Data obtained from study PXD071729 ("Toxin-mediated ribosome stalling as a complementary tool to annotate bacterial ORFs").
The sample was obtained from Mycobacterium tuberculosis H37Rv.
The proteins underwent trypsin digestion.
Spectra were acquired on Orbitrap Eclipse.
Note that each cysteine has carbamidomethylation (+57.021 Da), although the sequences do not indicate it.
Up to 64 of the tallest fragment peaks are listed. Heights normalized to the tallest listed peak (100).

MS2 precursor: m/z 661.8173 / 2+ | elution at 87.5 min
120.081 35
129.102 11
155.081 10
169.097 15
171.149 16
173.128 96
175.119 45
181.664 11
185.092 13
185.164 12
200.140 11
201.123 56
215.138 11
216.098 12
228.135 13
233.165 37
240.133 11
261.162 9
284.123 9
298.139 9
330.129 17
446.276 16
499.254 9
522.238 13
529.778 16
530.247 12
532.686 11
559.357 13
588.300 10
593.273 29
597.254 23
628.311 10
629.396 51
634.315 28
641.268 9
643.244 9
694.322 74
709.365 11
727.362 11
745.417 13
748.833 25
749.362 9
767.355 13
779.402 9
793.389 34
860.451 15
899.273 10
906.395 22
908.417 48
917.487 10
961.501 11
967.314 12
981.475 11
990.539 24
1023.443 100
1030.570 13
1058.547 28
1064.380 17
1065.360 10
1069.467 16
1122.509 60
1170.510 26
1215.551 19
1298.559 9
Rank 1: SLVDDVTAMTDR 0.99
Share of listed intensity explained: 42%; Cleavages seen: 8 of 11; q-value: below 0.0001; Protein match: DUF190 domain-containing protein (Rv3071, P95087); Position in protein: 84-95; Stretches of unproven order: S1-L2, M9-D11
Annotated peaks: [(173.128, "a2+"), (175.119, "y1+"), (201.123, "b2+"), (330.129, "internal VDD"), (522.238, "y4+"), (530.247, "b5+"), (593.273, "y5+"), (694.322, "y6+"), (793.389, "y7+"), (908.417, "y8+"), (1023.443, "y9+"), (1122.509, "y10+")]
Further peaks fit a co-eluting peptide: VVPGSVTGVEPTDDALSLAR/3 at m/z 661.69, with y4+ 446.276, y5+ 559.357, y7+ 745.417, y8+ 860.451, y9+ 961.501, y10+ 1058.547